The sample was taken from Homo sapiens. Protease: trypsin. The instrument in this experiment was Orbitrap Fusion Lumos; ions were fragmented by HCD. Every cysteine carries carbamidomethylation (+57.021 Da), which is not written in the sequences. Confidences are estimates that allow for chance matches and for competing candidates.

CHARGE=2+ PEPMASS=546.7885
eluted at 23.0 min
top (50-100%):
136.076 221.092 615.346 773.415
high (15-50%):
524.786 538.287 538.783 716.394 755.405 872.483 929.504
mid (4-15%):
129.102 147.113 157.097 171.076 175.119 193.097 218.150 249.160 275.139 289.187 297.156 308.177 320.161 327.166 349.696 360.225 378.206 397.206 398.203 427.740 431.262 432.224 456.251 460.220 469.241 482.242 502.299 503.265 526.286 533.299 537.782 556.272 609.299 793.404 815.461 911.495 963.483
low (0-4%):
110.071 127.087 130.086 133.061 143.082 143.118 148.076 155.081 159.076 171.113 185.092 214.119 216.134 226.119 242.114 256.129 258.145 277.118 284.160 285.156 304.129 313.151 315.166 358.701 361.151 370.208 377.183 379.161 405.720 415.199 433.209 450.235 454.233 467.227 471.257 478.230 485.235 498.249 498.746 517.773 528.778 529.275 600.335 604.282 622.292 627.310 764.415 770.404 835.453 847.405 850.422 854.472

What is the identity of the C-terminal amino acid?
K, lysine.

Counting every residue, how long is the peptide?
Number of residues: 12.

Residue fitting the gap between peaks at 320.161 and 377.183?
The gap is 57.022, which matches glycine (G), residue mass 57.021.

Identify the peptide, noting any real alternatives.
YGVGTP(ox)AAAAAK (90%)

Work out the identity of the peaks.
129.102 is y1-H2O; 130.086 is y1-NH3; 136.076 is imm. Y; 143.082 is int AA; 147.113 is y1; 157.097 is int GV; 159.076 is int GT; 185.092 is int P(ox)A; 193.097 is a2; 214.119 is int GVG; 218.150 is y2; 221.092 is b2; 256.129 is int P(ox)AA; 258.145 is int VGT; 285.156 is int AAAA; 289.187 is y3; 308.177 is y7(2+); 315.166 is int GVGT; 320.161 is b3; 327.166 is int P(ox)AAA; 349.696 is y8-H2O(2+); 358.701 is y8(2+); 360.225 is y4; 377.183 is b4; 378.206 is y9-H2O(2+); 398.203 is int P(ox)AAAA; 427.740 is y10-H2O(2+); 431.262 is y5; 450.235 is a5; 456.251 is y11-H2O(2+); 460.220 is b5-H2O; 469.241 is int P(ox)AAAAA; 478.230 is b5; 502.299 is y6; 537.782 is parent-H2O(2+); 538.287 is parent-H2O(2+) M+1; 615.346 is y7; 716.394 is y8; 755.405 is y9-H2O; 773.415 is y9; 854.472 is y10-H2O; 872.483 is y10; 911.495 is y11-H2O; 929.504 is y11

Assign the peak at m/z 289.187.
The ion at m/z 289.187 is y3, corresponding to the last 3 residues (AAK), charge 1+.

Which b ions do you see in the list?
b2, b3, b4 and b5.

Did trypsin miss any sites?
Missed cleavages: none.